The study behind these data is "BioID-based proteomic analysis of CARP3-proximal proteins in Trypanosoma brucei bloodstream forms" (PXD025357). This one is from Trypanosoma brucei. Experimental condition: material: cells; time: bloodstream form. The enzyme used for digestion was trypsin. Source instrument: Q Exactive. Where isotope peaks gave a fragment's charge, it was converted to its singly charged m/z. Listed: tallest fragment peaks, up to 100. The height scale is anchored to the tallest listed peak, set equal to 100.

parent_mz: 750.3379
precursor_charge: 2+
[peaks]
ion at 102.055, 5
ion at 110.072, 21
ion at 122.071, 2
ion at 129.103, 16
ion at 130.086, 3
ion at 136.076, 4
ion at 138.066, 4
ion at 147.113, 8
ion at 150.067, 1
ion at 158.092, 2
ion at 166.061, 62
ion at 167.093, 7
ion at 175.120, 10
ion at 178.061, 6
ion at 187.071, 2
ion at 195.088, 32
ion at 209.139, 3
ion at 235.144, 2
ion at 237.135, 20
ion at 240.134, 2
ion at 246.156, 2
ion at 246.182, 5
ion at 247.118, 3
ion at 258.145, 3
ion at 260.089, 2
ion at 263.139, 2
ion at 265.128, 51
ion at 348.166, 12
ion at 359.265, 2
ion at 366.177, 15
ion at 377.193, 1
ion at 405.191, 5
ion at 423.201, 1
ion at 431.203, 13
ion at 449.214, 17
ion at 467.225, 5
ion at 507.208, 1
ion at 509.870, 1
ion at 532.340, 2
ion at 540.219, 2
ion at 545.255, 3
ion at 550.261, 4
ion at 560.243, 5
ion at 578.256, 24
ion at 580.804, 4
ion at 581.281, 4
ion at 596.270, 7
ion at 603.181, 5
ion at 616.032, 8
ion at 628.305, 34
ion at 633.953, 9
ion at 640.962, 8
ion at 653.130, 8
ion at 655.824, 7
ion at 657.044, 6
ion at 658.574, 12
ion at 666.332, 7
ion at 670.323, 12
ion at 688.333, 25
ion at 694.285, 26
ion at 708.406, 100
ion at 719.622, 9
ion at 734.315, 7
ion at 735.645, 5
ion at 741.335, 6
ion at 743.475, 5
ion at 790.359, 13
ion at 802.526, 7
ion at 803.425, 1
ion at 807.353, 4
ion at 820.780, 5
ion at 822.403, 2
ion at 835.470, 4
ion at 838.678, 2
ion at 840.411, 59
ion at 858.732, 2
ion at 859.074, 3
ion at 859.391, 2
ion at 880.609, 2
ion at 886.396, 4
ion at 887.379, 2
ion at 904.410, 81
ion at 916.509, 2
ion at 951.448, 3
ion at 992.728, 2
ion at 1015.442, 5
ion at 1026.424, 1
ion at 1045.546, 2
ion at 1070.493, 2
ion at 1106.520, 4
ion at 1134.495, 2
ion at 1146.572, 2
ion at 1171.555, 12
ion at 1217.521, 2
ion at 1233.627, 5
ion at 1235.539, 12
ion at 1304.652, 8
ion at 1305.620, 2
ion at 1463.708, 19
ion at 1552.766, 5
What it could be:
* [Formyl]-HVTTEPPTGM[Oxidation]EEK 85%
Elemental formula: C62H98N16O25S; Calculated monoisotopic mass: 1498.6610 Da; Precursor error: +0.2 ppm; Matched intensity: 48%; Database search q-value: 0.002; Protein match: Phosphatase-like protein, putative (TB927.1.3200, Q4GYQ3); Protein positions: 205-217; Observed mass: 1498.661 Da; Residues whose order the peaks leave open: T8-M10
Assignments:
Imm-E	102.055
Imm-H	110.072
y1-H2O	129.103
y1-NH3	130.086
a1	138.066
y1	147.113
b1	166.061
a2	237.135
b2-H2O	247.118
y2-H2O	258.145
b2	265.128
b3-H2O	348.166
b3	366.177
y3	405.191
b4-H2O	449.214
b4	467.225
y5-CH4SO	545.255
b5-H2O	578.256
b5	596.270
precursor-H2O^2+	741.335
b7	790.359
y7	807.353
y8-CH4SO	840.411
y8-H2O	886.396
y8-NH3	887.379
y8	904.410
y9-H2O	1015.442
y10-CH4SO	1070.493
y10	1134.495
y11-H2O	1217.521
y11	1235.539